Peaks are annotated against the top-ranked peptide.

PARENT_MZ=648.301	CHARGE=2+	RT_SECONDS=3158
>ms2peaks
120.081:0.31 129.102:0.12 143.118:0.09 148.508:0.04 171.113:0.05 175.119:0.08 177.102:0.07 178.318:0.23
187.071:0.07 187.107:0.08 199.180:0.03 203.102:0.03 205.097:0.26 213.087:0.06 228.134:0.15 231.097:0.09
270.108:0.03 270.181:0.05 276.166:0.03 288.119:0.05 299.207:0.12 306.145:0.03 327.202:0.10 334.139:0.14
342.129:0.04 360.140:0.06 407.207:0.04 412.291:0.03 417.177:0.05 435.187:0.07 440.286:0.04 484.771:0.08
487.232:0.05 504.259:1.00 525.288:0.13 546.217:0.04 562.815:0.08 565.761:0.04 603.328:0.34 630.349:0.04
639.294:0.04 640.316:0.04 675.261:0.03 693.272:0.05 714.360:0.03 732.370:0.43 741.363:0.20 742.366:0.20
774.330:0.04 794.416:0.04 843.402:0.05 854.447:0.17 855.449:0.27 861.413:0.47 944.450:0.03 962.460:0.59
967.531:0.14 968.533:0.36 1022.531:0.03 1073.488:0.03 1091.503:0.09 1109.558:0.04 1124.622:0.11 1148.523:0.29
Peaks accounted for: y(1) = 175.119; y(2) = 276.166; y(3) = 407.207; y(4) = 504.259; y(5) = 603.328; y(6) = 732.370; y(7) = 861.413; y(8) = 962.460; y(9) = 1091.503; y(10) = 1148.523; b(2) = 205.097; b(3) = 334.139; b(4) = 435.187; b(6) = 693.272; y(4)-NH3 = 487.232; y(6)-H2O = 714.360; y(7)-H2O = 843.402; y(8)-H2O = 944.450; y(9)-H2O = 1073.488; y(10)-H2O²⁺ = 565.761; b(4)-H2O = 417.177; b(5)-H2O = 546.217; b(6)-H2O = 675.261; b(7)-H2O = 774.330; a(2) = 177.102; a(3) = 306.145; p-H2O²⁺ = 639.294; int GE = 187.071; int ET-CO = 203.102; int ET-H2O = 213.087; int ET = 231.097; int GET-H2O = 270.108; int GET = 288.119; int ETE-H2O = 342.129; int ETE = 360.140; immonium F = 120.081
Assignment: FGETEEVPMTR (secure)
Chemical formula: C55H86N14O20S
Theoretical neutral mass: 1294.5864 Da
Backbone bonds with an ion: 10 of 10
Measured neutral mass: 1294.587 Da
Order taken from the database: none
Probable co-eluting peptide: GIGVLITDHNVR [z=2] - b(2) = 171.113; b(3) = 228.134; b(4) = 327.202; b(5) = 440.286; y(4) = 525.288; y(5) = 640.316; y(6) = 741.363; y(7) = 854.447; y(8) = 967.531

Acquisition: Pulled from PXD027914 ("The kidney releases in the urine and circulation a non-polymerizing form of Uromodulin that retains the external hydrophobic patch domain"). Conditions of this sample: organism: Homo sapiens; method: Orbitrap Fusion Lumos, trypsin digest, EThcD. Digestion enzyme: trypsin. Peptide fragmentation: HCD.